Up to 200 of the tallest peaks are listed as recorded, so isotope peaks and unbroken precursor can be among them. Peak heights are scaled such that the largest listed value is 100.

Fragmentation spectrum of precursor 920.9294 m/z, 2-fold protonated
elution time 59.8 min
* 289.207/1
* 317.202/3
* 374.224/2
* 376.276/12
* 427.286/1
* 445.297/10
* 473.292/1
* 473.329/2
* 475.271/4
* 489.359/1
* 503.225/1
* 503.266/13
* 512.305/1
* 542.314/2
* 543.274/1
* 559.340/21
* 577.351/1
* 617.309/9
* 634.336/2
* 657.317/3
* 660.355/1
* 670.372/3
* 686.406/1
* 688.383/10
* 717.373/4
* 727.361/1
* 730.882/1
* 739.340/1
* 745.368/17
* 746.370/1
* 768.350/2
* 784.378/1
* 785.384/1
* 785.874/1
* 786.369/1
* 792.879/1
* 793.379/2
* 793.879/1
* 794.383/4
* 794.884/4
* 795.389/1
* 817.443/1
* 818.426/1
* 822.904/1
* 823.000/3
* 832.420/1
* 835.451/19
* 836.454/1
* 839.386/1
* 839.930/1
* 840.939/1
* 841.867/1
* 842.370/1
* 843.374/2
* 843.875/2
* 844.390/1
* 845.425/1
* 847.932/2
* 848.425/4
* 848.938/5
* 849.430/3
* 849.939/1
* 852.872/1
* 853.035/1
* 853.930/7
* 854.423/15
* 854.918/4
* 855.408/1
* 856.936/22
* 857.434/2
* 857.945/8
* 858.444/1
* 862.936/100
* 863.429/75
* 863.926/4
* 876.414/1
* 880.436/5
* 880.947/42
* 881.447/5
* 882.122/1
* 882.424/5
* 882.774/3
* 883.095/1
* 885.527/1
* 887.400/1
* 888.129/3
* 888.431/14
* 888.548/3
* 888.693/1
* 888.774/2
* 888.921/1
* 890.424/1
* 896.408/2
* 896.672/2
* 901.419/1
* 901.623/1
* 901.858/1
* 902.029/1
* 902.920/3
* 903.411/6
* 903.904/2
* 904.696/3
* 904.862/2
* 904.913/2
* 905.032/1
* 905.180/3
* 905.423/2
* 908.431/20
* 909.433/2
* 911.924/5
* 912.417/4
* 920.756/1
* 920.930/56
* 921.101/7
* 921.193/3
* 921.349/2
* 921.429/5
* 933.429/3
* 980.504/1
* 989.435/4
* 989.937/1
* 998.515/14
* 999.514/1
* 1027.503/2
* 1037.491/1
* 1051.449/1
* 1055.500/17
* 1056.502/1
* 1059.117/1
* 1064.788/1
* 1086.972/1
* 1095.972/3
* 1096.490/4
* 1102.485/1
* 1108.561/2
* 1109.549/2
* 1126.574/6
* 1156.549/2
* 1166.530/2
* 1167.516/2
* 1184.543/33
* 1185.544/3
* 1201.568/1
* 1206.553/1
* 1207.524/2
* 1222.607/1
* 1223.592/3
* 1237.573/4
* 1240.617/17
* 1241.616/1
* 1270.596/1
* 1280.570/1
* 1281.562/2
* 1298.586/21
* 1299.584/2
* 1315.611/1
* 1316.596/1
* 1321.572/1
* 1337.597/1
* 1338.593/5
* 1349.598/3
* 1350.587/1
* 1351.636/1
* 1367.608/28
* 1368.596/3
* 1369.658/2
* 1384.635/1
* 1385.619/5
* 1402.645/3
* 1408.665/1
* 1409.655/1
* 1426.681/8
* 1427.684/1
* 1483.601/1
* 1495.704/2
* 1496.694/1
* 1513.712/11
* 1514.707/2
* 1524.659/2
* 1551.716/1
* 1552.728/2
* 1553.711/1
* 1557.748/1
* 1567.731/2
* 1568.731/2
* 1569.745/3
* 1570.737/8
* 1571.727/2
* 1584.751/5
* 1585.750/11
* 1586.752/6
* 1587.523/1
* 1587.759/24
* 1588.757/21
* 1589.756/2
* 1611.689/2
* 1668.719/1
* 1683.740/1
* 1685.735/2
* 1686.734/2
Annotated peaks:
* 376.28 = y1
* 543.27 = y2
* 657.32 = y3
* 933.43 = y5
* 1096.49 = y6
* 1338.59 = y8
* 1524.66 = y10
* 317.20 = b1
* 374.22 = b2
* 503.27 = b3
* 617.31 = b4
* 745.37 = b5
* 908.43 = b6
* 1055.50 = b7
* 1184.54 = b8
* 1298.59 = b9
* 445.30 = y2-H3PO4
* 559.34 = y3-H3PO4
* 688.38 = y4-H3PO4
* 768.35 = y4-H2O
* 835.45 = y5-H3PO4
* 998.52 = y6-H3PO4
* 1126.57 = y7-H3PO4
* 1207.52 = y7-NH3
* 1240.62 = y8-H3PO4
* 1321.57 = y8-NH3
* 1369.66 = y9-H3PO4
* 1426.68 = y10-H3PO4
* 727.36 = b5-H2O
* 890.42 = b6-H2O
* 1037.49 = b7-H2O
* 1166.53 = b8-H2O
* 1167.52 = b8-NH3
* 1280.57 = b9-H2O
* 1281.56 = b9-NH3
* 1367.61 = b10-H3PO4
* 289.21 = a1
* 475.27 = a3
* 717.37 = a5
* 880.44 = a6
* 1027.50 = a7
* 1156.55 = a8
* 1270.60 = a9
* 911.92 = prec-H2O^2
* 920.93 = prec^2
* 746.37 = b5 isotope
* 836.45 = y5-H3PO4 isotope
* 881.45 = a6 isotope
* 909.43 = b6 isotope
* 912.42 = prec-H2O^2 isotope
* 999.51 = y6-H3PO4 isotope
* 1056.50 = b7 isotope
* 1185.54 = b8 isotope
* 1241.62 = y8-H3PO4 isotope
* 1299.58 = b9 isotope
* 1427.68 = y10-H3PO4 isotope
Sequence: (+229.16)-SGENQYFENS(+79.97)K(+229.16) (confidence 99%)
Formula: C71[13C]8H120N17[15N]2O29P
Theoretical neutral mass: 1839.8446 Da
Error: -0.2 ppm
Order taken from the database: none

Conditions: The origin of the sample is Plasmodium falciparum 3D7. Digestion of the proteins employed trypsin. Fragment spectra were generated by CID and measured on Orbitrap Eclipse.